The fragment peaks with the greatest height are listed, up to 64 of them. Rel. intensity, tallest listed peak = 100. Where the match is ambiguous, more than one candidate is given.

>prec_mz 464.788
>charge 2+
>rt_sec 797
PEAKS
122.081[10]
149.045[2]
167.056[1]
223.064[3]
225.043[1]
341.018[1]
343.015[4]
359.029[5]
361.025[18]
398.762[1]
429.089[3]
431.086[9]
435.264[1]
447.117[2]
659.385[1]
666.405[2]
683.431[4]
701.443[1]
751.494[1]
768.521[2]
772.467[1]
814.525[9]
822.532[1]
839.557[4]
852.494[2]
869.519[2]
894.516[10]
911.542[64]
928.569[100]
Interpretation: RIKERLN [90%]
Mods: none
Elemental formula: C39H73N15O11
Share of listed intensity explained: 41%
Cleavages seen: 4 of 6
Organism: Escherichia coli
Precursor neutral mass: 927.561 Da
Assigned peaks:
m/z 398.762: b6++
m/z 659.385: y5
m/z 666.405: b5-NH3
m/z 683.431: b5
m/z 772.467: y6
m/z 928.569: prec

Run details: Derived from Escherichia coli. Protein cleavage by Asp-N. Acquisition instrument: Orbitrap Exploris 480.